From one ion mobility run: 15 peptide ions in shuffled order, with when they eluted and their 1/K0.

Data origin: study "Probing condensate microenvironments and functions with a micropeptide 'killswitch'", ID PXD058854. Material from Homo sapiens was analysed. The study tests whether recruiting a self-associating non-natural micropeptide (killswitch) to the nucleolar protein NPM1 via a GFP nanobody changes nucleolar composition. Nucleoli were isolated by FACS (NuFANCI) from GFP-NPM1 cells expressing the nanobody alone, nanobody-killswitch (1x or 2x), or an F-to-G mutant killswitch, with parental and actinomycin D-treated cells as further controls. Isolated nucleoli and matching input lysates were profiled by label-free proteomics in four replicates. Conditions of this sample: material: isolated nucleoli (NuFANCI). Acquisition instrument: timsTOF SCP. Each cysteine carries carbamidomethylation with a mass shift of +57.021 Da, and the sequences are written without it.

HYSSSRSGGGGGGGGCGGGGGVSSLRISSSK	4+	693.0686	15.9	0.994
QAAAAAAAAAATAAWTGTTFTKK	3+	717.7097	42.5	1.074
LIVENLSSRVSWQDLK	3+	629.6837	42.8	0.832
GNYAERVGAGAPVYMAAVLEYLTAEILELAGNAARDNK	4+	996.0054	65.2	1.245
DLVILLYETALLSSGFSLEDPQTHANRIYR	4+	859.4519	63.6	1.038
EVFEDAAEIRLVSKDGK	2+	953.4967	33.6	1.212
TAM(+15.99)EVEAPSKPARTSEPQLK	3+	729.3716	17.4	0.914
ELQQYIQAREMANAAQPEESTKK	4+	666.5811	29.3	0.892
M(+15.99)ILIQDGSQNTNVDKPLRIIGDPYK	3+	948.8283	39.5	1.050
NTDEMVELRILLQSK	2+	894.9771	47.0	1.199
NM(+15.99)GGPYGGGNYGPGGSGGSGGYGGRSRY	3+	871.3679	19.7	0.930
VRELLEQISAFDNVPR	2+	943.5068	44.5	1.132
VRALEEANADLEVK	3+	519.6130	26.9	0.844
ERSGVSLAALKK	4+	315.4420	19.2	0.666
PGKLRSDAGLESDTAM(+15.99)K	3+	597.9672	13.8	0.818